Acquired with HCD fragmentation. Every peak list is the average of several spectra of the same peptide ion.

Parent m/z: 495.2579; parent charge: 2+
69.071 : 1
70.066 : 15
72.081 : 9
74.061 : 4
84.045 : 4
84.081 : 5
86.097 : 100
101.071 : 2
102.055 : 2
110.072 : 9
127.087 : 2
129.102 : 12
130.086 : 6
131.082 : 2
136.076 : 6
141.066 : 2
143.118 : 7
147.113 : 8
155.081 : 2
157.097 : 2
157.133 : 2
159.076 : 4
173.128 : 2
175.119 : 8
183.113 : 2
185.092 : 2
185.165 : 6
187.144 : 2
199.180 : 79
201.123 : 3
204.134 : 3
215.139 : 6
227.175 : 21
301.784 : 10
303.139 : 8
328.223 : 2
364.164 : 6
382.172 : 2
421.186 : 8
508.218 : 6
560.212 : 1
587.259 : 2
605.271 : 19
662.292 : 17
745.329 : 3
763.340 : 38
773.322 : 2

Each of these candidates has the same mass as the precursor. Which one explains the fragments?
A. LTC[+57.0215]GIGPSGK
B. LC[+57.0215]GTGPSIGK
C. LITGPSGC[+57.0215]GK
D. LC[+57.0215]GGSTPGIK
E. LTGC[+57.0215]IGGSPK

LITGPSGC[+57.0215]GK (C). Ion types: b and y; matched: 3 for A, 2 for B, 12 for C, 1 for D and 2 for E.

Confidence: almost certain
Annotated peaks:
70.066 → immonium P
74.061 → immonium T
84.081 → immonium K-NH3
86.097 → immonium L/I
127.087 → internal GP-CO
129.102 → y1-H2O
130.086 → y1-NH3
131.082 → internal TG-CO
141.066 → internal TG-H2O
147.113 → y1
155.081 → internal GP
157.097 → internal PS-CO
159.076 → internal TG
185.092 → internal PS
187.144 → internal IT-CO
199.180 → a2
204.134 → y2
215.139 → internal IT
227.175 → b2
303.139 → y6++
328.223 → b3
364.164 → y3
382.172 → y8++
421.186 → y4
508.218 → y5
587.259 → y6-H2O
605.271 → y6
662.292 → y7
745.329 → y8-H2O
763.340 → y8